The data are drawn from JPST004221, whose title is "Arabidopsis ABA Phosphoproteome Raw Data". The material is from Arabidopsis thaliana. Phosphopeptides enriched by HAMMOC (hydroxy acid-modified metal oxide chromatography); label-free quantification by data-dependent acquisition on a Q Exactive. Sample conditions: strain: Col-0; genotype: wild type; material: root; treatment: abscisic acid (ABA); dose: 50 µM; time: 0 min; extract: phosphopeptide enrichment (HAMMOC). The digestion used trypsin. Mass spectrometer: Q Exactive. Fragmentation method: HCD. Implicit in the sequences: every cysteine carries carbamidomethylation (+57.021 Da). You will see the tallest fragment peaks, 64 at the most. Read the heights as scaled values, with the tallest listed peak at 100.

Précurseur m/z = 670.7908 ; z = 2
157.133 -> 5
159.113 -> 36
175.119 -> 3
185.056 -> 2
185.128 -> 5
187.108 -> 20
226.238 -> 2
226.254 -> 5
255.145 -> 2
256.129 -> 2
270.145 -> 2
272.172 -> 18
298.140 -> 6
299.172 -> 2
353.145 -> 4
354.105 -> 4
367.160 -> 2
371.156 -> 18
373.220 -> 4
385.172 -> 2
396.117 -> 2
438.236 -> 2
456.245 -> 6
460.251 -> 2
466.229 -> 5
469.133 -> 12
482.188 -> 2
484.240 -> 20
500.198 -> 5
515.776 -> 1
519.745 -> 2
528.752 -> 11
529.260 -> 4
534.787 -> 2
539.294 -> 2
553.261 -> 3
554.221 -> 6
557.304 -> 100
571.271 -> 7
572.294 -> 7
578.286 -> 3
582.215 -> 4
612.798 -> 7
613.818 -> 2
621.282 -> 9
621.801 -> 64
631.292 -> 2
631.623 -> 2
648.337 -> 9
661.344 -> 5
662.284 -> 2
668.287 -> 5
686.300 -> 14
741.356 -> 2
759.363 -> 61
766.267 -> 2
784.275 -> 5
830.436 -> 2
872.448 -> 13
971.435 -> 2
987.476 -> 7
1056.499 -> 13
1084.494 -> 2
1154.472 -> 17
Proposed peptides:
* SVS(ph)DLSDPSTPR (0.99)
Mods: phosphorylation on S3
Calculated mass: 1339.5657 Da
Error: +1.0 ppm
Matched intensity: 80%
Bond coverage: 9 of 11
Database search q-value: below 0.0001
Observed mass: 1339.567 Da
Peak assignments:
mz,ion
159.113,a2
175.119,y1
187.108,b2
255.145,y2-NH3
256.129,b3-H3PO4
272.172,y2
354.105,b3
371.156,b4-H3PO4
373.220,y3
396.117,internal-S(ph)DL
460.251,y4
469.133,b4
484.240,b5-H3PO4
528.752,y10-H3PO4(2+)
539.294,y5-H2O
554.221,a5
557.304,y5
571.271,b6-H3PO4
578.286,y11-H3PO4(2+)
582.215,b5
621.801,p-H3PO4(2+)
686.300,b7-H3PO4
741.356,y7-H2O
759.363,y7
766.267,b7-H2O
784.275,b7
872.448,y8
971.435,b10-H3PO4
987.476,y9
1056.499,y10-H3PO4
1154.472,y10